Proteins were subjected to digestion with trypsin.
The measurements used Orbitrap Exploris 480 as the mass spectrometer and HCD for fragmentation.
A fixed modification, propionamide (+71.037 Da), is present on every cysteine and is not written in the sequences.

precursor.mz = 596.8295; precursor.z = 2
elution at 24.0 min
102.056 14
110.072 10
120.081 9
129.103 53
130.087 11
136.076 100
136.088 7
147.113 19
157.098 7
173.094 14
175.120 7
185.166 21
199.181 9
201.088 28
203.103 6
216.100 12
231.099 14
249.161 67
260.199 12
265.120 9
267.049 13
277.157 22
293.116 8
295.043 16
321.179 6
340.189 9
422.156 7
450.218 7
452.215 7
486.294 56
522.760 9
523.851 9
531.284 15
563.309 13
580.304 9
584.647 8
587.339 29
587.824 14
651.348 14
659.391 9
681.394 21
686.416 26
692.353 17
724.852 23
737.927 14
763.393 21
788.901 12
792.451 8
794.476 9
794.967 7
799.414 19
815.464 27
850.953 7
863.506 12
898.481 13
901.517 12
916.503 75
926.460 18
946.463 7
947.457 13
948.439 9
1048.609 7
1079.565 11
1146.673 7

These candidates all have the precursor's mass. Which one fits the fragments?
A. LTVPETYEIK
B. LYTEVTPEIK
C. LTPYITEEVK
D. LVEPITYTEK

The answer is B. The number of matched b and y ions is 3 for A, 9 for B, 3 for C and 2 for D.

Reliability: very high, 99%
Fragment ions: imm(E) = 102.056, y1-H2O = 129.103, y1-NH3 = 130.087, imm(Y) = 136.076, y1 = 147.113, TE-CO internal = 203.103, TE internal = 231.099, a2 = 249.161, y2 = 260.199, YT internal = 265.120, b2 = 277.157, PEI internal = 340.189, y4 = 486.294, y9-H2O²⁺ = 531.284, y5 = 587.339, precursor-H2O²⁺ = 587.824, y6 = 686.416, y7 = 815.464, y8-H2O = 898.481, y8 = 916.503, y9 = 1079.565